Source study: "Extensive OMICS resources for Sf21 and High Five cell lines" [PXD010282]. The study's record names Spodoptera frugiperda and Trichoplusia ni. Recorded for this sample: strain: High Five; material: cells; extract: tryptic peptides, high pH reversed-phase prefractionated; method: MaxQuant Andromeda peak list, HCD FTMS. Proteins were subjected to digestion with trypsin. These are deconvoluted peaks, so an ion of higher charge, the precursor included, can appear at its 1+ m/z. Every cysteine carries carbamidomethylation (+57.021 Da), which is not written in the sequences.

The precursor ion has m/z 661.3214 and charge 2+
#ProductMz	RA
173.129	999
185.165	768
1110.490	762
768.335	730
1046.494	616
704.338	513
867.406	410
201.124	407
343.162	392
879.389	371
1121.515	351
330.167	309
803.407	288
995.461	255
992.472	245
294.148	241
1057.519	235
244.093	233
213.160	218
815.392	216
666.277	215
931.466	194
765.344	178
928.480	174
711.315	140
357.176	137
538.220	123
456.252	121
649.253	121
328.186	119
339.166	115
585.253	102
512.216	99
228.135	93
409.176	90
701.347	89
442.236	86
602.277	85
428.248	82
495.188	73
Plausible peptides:
* SIELNVQEDM(+15.99)K - high, 99%
Mods: oxidation on M10; Elemental formula: C54H92N14O22S; Calculated mass: 1320.6231 Da; Error: +3.9 ppm; Explained intensity: 43%; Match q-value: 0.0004; Measured neutral mass: 1320.628 Da
What each peak is: 294.148 (y2), 409.176 (y3), 538.220 (y4), 666.277 (y5), 765.344 (y6), 879.389 (y7), 992.472 (y8), 1121.515 (y9), 201.124 (b2), 330.167 (b3), 602.277 (y5-CH4SO), 649.253 (y5-NH3), 701.347 (y6-CH4SO), 815.392 (y7-CH4SO), 928.480 (y8-CH4SO), 1057.519 (y9-CH4SO), 173.129 (a2), 339.166 (int ELN-H2O), 357.176 (int ELN)